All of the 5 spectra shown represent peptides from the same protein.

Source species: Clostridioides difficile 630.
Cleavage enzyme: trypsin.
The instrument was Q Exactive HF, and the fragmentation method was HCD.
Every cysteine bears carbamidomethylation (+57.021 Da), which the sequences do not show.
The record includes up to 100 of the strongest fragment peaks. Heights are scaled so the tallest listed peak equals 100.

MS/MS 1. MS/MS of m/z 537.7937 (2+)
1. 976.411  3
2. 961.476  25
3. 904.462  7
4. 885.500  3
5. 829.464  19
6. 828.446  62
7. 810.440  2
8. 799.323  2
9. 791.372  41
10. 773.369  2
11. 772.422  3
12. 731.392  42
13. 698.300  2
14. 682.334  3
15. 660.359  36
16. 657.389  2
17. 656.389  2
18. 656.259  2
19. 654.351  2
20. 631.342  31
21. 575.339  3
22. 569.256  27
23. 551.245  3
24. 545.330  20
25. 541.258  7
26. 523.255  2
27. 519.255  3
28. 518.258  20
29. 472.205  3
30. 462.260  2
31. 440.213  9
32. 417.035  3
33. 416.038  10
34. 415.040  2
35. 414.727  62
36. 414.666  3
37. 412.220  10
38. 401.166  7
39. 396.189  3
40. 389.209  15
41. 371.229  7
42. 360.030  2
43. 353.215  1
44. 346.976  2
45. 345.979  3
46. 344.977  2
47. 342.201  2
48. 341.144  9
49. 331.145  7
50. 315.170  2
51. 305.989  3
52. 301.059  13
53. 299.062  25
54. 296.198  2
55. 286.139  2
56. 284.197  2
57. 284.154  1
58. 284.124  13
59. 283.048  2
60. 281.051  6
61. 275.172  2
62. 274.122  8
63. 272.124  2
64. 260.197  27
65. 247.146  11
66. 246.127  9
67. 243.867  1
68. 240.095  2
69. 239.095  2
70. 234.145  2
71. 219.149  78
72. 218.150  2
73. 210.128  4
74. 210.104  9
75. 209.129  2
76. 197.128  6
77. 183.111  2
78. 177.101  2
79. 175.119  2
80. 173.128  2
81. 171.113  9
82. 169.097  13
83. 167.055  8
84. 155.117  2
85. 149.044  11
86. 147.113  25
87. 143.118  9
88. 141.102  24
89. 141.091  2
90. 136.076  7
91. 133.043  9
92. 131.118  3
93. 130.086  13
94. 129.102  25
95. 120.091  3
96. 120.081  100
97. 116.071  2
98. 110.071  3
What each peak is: y1+ +K (147.113) | y2+ +I (260.197) | y5+ +GVE (545.330) | y6+ +D (660.359) | y7+ +A (731.392) | y8+ +P (828.446) | y8++ (414.727) | b2+ +FV (247.146) | y1-H2O+ (129.102) | y1-NH3+ (130.086) | y3-H2O+ (371.229) | y8-H2O+ (810.440) | a2+ (219.149) | int. PA-CO (141.102) | int. PA (169.097) | int. VP (197.128) | int. DGV (272.124) | int. PAD (284.124) | int. GVE (286.139) | int. PADG (341.144) | int. VEI (342.201) | int. DGVE (401.166) | int. PADGV (440.213) | int. PADGVE (569.256) | immonium F (120.081)
Ranked matches:
  FVPADGVEIK | 0.99
Another precursor seems to contribute: LGLCLEGGGAK (2+, m/z 537.79): b2+ (171.113) | y2+ (218.150) | y3+ (275.172) | b3+ (284.197) | y6+ (518.258) | y7+ (631.342) | y8+ (791.372) | y9+ (904.462) | y10+ (961.476)

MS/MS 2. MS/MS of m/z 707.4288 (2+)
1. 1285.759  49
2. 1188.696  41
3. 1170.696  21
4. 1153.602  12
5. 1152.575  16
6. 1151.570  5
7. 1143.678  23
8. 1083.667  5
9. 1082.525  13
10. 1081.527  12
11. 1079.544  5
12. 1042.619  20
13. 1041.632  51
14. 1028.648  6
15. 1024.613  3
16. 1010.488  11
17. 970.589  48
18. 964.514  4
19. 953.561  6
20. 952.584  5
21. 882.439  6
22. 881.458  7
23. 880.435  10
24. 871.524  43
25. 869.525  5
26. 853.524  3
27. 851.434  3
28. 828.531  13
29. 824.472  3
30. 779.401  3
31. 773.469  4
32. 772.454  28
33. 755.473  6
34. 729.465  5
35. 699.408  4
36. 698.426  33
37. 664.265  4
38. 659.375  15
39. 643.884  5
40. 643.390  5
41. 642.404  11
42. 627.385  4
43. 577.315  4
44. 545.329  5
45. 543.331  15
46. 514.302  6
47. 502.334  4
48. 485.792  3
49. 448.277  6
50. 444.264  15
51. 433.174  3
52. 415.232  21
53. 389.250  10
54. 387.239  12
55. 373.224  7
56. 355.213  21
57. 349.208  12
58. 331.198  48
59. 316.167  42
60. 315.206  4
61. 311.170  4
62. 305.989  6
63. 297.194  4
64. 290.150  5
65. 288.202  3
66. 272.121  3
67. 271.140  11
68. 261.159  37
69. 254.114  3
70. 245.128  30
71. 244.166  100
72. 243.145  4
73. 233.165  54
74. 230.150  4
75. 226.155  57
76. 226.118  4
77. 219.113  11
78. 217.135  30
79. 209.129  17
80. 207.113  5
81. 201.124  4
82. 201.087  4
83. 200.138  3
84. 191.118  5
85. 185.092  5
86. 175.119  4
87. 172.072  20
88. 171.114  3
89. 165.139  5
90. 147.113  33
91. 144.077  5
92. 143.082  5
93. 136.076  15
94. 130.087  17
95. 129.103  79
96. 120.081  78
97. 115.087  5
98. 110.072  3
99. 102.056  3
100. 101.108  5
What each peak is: y1+ +K (147.113) | y2+ +P (244.166) | y3+ +S (331.198) | y5+ +TL (545.329) | y6+ +N (659.375) | y7+ +L (772.454) | y8+ +V (871.524) | y10+ +AV (1041.632) | y11+ +F (1188.696) | y12+ +P (1285.759) | y12++ (643.390) | b2+ +KP (226.155) | b3+ +F (373.224) | b4+ +A (444.264) | b5+ +V (543.331) | b6+ +V (642.404) | b7+ +L (755.473) | b8+ +N (869.525) | b9+ +T (970.589) | b9++ (485.792) | b10+ +L (1083.667) | b11+ +S (1170.696) | y1-H2O+ (129.103) | y1-NH3+ (130.087) | y8-H2O+ (853.524) | y9-H2O+ (952.584) | y10-NH3+ (1024.613) | b2-NH3+ (209.129) | b3-H2O+ (355.213) | b9-NH3+ (953.561) | a1+ (101.108) | precursor-H2O++ (698.426) | int. AV (171.114) | int. SP (185.092) | int. FA-CO (191.118) | int. LS (201.124) | int. PF-CO (217.135) | int. FA (219.113) | int. PF (245.128) | int. PFA (316.167) | int. PFAV (415.232) | int. PFAVV (514.302) | int. PFAVVL (627.385) | immonium F (120.081)
Ranked matches:
  KPFAVVLNTLSPK | 0.99
Another precursor seems to contribute: LFAAETAMEVTTK (2+, m/z 706.36): b2+ (261.159) | y3+ (349.208) | y4+ (448.277) | y7+ (779.401) | y11+ (1151.570)

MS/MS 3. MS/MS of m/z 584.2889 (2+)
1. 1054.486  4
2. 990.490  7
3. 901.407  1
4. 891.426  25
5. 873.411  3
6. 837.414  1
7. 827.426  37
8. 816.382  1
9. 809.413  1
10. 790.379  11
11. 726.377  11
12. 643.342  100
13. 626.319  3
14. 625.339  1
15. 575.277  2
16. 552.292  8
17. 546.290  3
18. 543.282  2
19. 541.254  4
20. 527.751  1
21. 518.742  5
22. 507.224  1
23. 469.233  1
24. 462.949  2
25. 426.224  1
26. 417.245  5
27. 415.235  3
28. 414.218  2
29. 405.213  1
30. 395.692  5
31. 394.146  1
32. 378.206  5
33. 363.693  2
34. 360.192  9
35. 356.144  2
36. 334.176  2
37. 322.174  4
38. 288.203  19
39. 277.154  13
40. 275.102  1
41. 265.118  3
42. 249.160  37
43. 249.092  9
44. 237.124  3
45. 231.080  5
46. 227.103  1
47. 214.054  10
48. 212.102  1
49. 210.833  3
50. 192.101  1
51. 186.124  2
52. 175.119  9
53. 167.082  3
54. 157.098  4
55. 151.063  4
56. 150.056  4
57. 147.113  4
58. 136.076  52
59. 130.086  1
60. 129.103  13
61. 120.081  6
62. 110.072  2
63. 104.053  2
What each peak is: y1+ +R (175.119) | y2+ +I (288.203) | y3+ +E (417.245) | y4+ +E (546.290) | y5+ +P (643.342) | y5++ (322.174) | y6+ +M(ox) (790.379) | y6++ (395.692) | y7+ +T (891.426) | y8+ +Y (1054.486) | y8++ (527.751) | b2+ +LY (277.154) | b3+ +T (378.206) | y5-H2O+ (625.339) | y5-NH3+ (626.319) | y6-CH4SO+ (726.377) | y6-CH4SO++ (363.693) | y7-CH4SO+ (827.426) | y7-H2O+ (873.411) | y8-CH4SO+ (990.490) | y8-H2O++ (518.742) | b3-H2O+ (360.192) | b4-H2O+ (507.224) | b7-CH4SO+ (816.382) | a2+ (249.160) | precursor-CH4SO++ (552.292) | precursor-H2O++ (575.277) | int. PE (227.103) | int. TM(ox)-H2O (231.080) | int. YT-CO (237.124) | int. TM(ox) (249.092) | int. YT (265.118) | int. PEE (356.144) | int. PEEI (469.233) | immonium M (104.053) | immonium Y (136.076)
Ranked matches:
  LYTM(ox)PEEIR | 0.99

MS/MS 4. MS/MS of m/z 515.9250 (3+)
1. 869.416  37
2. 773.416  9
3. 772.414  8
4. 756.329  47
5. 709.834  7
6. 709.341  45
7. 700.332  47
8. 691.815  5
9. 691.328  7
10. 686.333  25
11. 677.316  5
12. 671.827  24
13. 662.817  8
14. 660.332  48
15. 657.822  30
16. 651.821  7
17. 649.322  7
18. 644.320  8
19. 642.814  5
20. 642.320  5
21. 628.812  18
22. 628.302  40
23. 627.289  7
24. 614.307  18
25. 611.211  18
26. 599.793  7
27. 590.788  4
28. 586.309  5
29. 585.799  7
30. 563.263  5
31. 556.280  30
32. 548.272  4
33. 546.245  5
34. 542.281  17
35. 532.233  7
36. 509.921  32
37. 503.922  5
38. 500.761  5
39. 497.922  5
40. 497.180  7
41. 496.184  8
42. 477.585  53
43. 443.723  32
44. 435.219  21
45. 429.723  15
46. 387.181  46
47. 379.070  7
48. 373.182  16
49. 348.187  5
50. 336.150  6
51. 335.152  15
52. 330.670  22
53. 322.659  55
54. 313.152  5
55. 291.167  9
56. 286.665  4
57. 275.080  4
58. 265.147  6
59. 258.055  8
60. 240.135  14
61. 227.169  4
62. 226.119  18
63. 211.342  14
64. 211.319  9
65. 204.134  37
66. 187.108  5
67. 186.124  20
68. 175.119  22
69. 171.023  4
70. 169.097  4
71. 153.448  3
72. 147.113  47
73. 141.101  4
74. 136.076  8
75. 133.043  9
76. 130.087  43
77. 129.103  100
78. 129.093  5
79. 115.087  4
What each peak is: y1+ +K (147.113) | y2+ +G (204.134) | y3+ +S (291.167) | y4+ +G (348.187) | y5+ +S (435.219) | y7+ +PQ (660.332) | y7++ (330.670) | y8+ +I (773.416) | y13+++ (477.585) | b3+ +DRT (373.182) | b4++ +R (265.147) | b5++ +D (322.659) | b6++ +E (387.181) | b7++ +I (443.723) | b9++ +PQ (556.280) | b10++ +S (599.793) | b11++ +G (628.302) | b12++ +S (671.827) | b13++ +G (700.332) | y1-H2O+ (129.103) | y1-NH3+ (130.087) | y2-H2O+ (186.124) | y2-NH3+ (187.108) | y7-H2O+ (642.320) | y12-H2O++ (628.812) | b5-NH3+ (627.289) | b6-NH3+ (756.329) | b7-NH3+ (869.416) | b10-H2O++ (590.788) | b12-H2O++ (662.817) | b13-H2O++ (691.328) | b13-NH3++ (691.815) | precursor-H2O+++ (509.921) | int. PQ (226.119) | int. PQS (313.152)
Ranked matches:
  DRTRDEIPQSGSGK | 0.99

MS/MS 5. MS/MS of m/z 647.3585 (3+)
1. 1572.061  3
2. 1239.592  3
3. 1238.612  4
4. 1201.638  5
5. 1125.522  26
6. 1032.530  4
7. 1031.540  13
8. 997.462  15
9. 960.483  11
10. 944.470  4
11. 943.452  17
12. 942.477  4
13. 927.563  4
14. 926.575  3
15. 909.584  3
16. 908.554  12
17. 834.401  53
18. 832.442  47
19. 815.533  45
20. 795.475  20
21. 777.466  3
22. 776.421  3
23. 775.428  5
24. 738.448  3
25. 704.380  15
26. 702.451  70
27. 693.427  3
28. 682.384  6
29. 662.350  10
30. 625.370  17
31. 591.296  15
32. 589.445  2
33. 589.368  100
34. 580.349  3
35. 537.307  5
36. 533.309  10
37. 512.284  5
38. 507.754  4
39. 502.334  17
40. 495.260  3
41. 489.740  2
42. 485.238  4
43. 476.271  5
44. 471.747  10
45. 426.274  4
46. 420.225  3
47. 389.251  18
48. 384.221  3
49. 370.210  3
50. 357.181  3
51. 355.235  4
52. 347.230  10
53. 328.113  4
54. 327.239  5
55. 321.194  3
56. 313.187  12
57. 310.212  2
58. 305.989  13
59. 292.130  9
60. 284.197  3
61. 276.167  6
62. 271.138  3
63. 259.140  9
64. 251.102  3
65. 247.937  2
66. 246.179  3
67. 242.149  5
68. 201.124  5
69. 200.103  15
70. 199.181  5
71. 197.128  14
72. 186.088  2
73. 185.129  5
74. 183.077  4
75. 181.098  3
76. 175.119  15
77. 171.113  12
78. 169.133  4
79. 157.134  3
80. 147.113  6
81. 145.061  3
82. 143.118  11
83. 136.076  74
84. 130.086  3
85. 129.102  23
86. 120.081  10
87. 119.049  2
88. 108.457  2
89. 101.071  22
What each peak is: y1+ +R (175.119) | y2+ +T (276.167) | y3+ +I (389.251) | y4+ +L (502.334) | y5+ +S (589.368) | y6+ +L (702.451) | y7+ +L (815.533) | y12++ (704.380) | b2+ +SG (145.061) | b3+ +F (292.130) | b4+ +K (420.225) | b5+ +I (533.309) | b6+ +E (662.350) | b8+ +GD (834.401) | b9+ +Y (997.462) | b10+ +Q (1125.522) | b11+ +L (1238.612) | y2-NH3+ (259.140) | y8-NH3+ (926.575) | int. LS (201.124) | int. QL (242.149) | immonium Q (101.071) | immonium F (120.081) | immonium Y (136.076)
Ranked matches:
  SGFKIEGDYQLLSLITR | 0.90
Another precursor seems to contribute: IGIAAQALGLAQGALDETVK (3+, m/z 647.03): y1+ (147.113) | b2+ (171.113) | y2+ (246.179) | b3+ (284.197) | y3+ (347.230) | b4+ (355.235) | b5+ (426.274) | y4+ (476.271) | y5+ (591.296) | b7+ (625.370) | b8+ (738.448) | b9+ (795.475) | y8+ (832.442) | b10+ (908.554) | y10+ (1031.540) | y12+ (1201.638)

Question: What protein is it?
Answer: Stage IV sporulation protein A (spoIVA, Q182W3).

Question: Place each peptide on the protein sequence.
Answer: DRTRDEIPQSGSGK (52-65), FVPADGVEIK (74-83), KPFAVVLNTLSPK (180-192), SGFKIEGDYQLLSLITR (325-341), LYTMPEEIR (460-468).

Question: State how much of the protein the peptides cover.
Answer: 63 of 491 amino acid residues (13%).